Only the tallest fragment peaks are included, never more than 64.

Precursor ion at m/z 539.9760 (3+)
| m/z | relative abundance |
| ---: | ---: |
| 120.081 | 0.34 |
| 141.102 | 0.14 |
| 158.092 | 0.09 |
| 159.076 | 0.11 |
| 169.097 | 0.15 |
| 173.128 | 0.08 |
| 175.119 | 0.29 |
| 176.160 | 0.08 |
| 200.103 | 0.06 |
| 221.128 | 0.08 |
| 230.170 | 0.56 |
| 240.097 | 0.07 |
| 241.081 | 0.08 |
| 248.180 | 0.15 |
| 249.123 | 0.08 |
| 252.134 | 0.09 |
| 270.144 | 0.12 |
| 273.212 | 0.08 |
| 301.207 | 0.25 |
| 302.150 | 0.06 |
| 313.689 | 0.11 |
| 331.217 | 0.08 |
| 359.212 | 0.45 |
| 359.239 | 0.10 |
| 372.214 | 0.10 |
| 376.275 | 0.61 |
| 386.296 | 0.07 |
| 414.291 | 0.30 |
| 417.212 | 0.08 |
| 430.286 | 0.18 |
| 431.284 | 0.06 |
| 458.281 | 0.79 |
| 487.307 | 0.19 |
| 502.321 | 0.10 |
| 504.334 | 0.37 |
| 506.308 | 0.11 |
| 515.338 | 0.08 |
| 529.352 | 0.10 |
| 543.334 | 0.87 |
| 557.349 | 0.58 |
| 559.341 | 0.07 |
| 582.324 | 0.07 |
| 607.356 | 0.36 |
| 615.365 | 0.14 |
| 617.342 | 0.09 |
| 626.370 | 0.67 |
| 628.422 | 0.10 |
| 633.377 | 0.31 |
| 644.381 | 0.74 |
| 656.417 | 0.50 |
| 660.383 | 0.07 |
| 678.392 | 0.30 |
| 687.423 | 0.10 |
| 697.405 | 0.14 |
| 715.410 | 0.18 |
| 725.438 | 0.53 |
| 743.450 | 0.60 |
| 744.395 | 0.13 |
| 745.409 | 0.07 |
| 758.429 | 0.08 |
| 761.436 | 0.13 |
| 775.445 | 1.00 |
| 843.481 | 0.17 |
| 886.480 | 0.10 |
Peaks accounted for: {"y7": 775.445, "b2": 458.281, "b4": 644.381, "b4-H2O": 626.370, "b3": 557.349, "intact tag": 230.170, "b1": 359.212, "y5": 607.356, "imm(F)": 120.081, "y6": 678.392, "y1": 175.119, "a2": 430.286, "b6": 843.481, "PA internal": 169.097, "b5-H2O": 697.405, "PA-CO internal": 141.102, "PAT internal": 270.144, "y4": 506.308, "SA internal": 159.076, "a3": 529.352, "y3": 359.239, "y8-NH3": 886.480, "PAT-H2O internal": 252.134, "y1-NH3": 158.092, "TF-CO internal": 221.128, "PATF internal": 417.212, "TF internal": 249.123, "a1": 331.217, "y6-H2O": 660.383, "AQ internal": 200.103}
Candidates, best first:
1) [+229.1629]-EVVSAQPATFLAR, firm
Modifications: a TMT 6/10/11-plex tag on the N-terminus
Calculated mass: 1616.9089 Da
Precursor mass error: -1.7 ppm
Share of listed intensity explained: 54%
Cleavages seen: 10 of 12
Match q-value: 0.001
Protein: Progranulin (GRN, P28799)
Protein positions: 498-510
Protein's organism: Homo sapiens
Measured neutral mass: 1616.906 Da
Residues the ladder does not order: A5-Q6, L11-A12

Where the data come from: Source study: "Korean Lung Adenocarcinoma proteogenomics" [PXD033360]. Species of origin: Homo sapiens. Enzyme: trypsin. Setup: Q Exactive, HCD.